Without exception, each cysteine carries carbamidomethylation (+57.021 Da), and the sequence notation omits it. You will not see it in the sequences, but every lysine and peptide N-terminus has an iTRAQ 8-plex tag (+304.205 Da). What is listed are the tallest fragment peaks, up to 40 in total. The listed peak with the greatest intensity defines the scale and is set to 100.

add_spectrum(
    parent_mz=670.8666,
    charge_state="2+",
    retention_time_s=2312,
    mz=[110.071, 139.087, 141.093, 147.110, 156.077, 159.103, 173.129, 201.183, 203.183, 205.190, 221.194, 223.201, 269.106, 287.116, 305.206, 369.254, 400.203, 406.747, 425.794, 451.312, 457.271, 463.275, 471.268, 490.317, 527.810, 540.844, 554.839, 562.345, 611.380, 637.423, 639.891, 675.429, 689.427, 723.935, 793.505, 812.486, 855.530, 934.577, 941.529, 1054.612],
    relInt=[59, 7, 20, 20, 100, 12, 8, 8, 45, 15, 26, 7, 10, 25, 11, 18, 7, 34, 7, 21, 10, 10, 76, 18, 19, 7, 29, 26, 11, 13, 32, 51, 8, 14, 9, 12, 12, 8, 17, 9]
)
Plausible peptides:
1) GTVIHELMH [0.99]
Molecular formula: C52[13C]7H97N16[15N]O16S
Theoretical neutral mass: 1339.7225 Da
Neutral mass: 1339.719 Da
Order taken from the database: G1-T2
Annotated peaks: 156.08 [y1 +H], 287.12 [y2 +M], 400.20 [y3 +L], 463.28 [b2 +GT], 562.35 [b3 +V], 675.43 [b4 +I], 812.49 [b5 +H], 406.75 [b5(2+)], 941.53 [b6 +E], 471.27 [b6(2+)], 1054.61 [b7 +L], 527.81 [b7(2+)], 269.11 [y2-H2O], 110.07 [immonium H]

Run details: Sample species: Penaeus vannamei. The digesting enzyme was trypsin. Instrument used: Q Exactive HF.